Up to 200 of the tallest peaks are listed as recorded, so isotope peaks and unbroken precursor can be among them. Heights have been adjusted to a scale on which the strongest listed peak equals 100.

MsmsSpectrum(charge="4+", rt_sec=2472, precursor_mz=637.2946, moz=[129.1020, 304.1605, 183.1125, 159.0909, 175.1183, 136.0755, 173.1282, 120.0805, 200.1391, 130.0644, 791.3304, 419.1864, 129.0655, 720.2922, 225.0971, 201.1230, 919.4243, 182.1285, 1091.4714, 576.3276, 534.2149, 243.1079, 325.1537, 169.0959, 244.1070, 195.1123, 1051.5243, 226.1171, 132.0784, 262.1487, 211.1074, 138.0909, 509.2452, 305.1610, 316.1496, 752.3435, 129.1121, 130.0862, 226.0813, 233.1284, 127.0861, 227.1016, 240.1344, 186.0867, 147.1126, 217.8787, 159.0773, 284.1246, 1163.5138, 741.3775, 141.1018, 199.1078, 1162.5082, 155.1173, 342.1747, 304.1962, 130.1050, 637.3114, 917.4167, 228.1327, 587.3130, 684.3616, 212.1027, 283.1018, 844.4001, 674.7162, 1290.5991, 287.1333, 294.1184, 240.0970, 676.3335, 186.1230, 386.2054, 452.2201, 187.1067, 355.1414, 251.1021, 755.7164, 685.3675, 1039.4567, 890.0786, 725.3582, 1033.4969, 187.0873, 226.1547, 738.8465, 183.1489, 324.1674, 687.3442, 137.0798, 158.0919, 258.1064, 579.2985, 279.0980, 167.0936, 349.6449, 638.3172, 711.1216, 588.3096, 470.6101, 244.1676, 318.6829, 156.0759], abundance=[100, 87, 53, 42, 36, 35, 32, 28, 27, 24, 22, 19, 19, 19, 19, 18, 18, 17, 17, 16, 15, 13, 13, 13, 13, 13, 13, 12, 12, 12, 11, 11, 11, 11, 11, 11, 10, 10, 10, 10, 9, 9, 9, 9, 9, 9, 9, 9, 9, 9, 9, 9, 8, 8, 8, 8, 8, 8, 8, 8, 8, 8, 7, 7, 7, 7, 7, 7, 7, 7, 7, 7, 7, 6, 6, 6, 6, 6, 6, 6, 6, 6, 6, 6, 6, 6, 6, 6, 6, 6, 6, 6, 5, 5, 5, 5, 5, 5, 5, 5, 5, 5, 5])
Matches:
  QVNQGWGAQTGEKAGDKAWDDER 0.99
Modifications: none; Calculated mass: 2545.1582 Da; Error: -3.5 ppm; Explained intensity: 34%; Backbone bonds with an ion: 13 of 22; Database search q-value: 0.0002; Measured neutral mass: 2545.149 Da
What each peak is: y1 (175.1183) | y2 (304.1605) | y3 (419.1864) | y4 (534.2149) | y5 (720.2922) | y6 (791.3304) | y7 (919.4243) | y9 (1091.4714) | y10 (1162.5082) | y11 (1290.5991) | y17^2 (917.4167) | b2 (228.1327) | b3 (342.1747) | y1-17 (158.0919) | y2-17 (287.1333) | b2-17 (211.1074) | b3-18 (324.1674) | b3-17 (325.1537) | b4-18 (452.2201) | b5-18 (509.2452) | b7-18 (752.3435) | a2 (200.1391) | internal GEKA (386.2054) | immonium R (129.1121) | immonium W (159.0909) | y2 iso1 (305.1610) | y10 iso1 (1163.5138)

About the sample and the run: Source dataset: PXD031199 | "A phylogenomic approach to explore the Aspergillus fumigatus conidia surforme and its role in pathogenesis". The sample: material: conidial surface peptides (trypsin shaving); medium: potato dextrose agar. Digestion enzyme: trypsin. Spectrometer: Q Exactive HF.